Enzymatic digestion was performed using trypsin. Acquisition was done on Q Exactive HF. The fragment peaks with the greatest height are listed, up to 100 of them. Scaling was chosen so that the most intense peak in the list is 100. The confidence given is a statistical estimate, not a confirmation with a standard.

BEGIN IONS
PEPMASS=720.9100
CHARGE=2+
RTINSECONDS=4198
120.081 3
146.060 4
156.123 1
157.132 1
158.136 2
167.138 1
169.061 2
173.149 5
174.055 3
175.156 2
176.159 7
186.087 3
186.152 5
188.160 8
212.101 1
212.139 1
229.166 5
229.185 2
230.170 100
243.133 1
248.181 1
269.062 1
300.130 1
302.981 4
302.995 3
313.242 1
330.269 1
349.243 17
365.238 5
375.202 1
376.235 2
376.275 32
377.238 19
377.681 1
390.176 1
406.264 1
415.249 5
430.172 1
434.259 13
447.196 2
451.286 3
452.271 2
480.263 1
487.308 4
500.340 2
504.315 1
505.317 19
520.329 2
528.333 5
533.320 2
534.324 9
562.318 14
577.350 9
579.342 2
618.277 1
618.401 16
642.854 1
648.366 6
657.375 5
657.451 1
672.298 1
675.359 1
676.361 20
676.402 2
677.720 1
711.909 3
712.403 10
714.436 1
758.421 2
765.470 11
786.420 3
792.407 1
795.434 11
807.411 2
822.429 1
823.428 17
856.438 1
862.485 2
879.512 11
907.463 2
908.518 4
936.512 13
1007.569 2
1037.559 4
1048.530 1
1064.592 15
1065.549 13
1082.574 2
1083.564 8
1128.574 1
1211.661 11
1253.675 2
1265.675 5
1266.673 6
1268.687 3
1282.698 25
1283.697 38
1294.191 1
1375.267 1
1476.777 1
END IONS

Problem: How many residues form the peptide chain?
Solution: Residues: 8.

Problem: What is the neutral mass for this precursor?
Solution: 1439.805 Da [(m/z − 1.00728) × 2].

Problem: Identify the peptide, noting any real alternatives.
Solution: [TMT6plex]-FGQNFLEK[TMT6plex]
Reliability: confident, 99%

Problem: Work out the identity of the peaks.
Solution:
120.081 imm(F)
186.087 GQ internal
230.170 whole tag
243.133 LE internal
300.130 GQN internal
349.243 a1
375.202 NFL internal
376.275 y1
377.238 b1
390.176 QNF internal
406.264 a2
434.259 b2
447.196 GQNF internal
487.308 y2-H2O
505.317 y2
534.324 a3
562.318 b3
618.401 y3
648.366 a4
676.361 b4
711.909 p-H2O^2
712.403 p-NH3^2
765.470 y4
795.434 a5
823.428 b5
862.485 y5-NH3
879.512 y5
908.518 a6
936.512 b6
1007.569 y6
1037.559 a7
1048.530 b7-NH3
1064.592 y7
1065.549 b7

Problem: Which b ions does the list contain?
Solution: b1, b2, b3, b4, b5, b6 and b7.

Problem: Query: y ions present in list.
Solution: y1, y2, y3, y4, y5, y6 and y7.

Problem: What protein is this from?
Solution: Sarcalumenin (SRL, F6WRB4), residues 524 to 531.